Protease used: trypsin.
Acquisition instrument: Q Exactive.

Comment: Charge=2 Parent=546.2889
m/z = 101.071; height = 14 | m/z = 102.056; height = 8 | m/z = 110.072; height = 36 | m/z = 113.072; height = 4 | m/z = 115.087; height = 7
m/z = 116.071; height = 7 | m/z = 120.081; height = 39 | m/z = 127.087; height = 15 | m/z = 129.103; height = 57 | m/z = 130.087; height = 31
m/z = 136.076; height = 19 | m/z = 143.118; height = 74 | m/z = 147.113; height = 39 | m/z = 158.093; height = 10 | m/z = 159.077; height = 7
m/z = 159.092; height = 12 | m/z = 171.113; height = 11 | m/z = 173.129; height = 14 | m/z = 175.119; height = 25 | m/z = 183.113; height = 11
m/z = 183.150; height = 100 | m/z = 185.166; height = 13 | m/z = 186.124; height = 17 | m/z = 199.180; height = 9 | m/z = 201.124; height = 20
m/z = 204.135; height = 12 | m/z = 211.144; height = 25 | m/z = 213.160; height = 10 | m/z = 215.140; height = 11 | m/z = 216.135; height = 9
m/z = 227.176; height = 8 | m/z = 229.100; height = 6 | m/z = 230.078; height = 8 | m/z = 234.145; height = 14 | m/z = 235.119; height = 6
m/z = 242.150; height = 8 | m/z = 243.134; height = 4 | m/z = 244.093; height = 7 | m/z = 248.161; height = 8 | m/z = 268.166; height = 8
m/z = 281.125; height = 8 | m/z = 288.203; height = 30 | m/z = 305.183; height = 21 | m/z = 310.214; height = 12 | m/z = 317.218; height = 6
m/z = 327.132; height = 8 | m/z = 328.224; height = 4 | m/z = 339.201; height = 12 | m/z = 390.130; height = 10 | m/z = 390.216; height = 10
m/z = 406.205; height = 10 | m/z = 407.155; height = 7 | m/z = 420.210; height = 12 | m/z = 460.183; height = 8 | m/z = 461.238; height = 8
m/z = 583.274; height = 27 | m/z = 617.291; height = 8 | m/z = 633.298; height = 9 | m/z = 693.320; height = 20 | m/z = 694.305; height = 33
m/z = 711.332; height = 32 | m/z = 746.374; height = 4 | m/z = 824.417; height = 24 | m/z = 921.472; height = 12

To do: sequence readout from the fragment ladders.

For precursor m/z 546.2889 and charge 2+: neutral mass 1090.563 Da.

For the y series, read from the C-terminus and start from water plus a proton (19.018):
y1 147.113: +128.095 = K
y2 234.145: +87.032 = S
y3 305.183: +71.038 = A
y4 420.210: +115.027 = D
y5 583.274: +163.064 = Y
y6 711.332: +128.058 = Q
y7 824.417: +113.085 = L/I
y8 921.472: +97.055 = P
MH+ - last y ion: 170.10 = a gap that fits A + V, or G + L/I (order open)

b ladder as read from the N-terminus, with a proton (1.007) as the base:
b2 171.113: +170.106 = a gap that fits A + V, or G + L/I (order open)
b3 268.166: +97.053 = P

These steps get as far as [170.106]PLQYDASK, leaving the gaps open. Any L could be I.

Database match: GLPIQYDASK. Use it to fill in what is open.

170.106: GL, 170.106 by calculation
The peptide's calculated mass is 1090.566 Da.

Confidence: 0.99
Peak annotations:
101.071,immonium Q
129.103,y1-H2O
130.087,y1-NH3
136.076,immonium Y
143.118,a2
147.113,y1
171.113,b2
216.135,y2-H2O
234.145,y2
268.166,b3
305.183,y3
339.201,int PIQ
407.155,int QYD
420.210,y4
461.238,y8^2
583.274,y5
617.291,int PIQYD
693.320,y6-H2O
694.305,y6-NH3
711.332,y6
824.417,y7
921.472,y8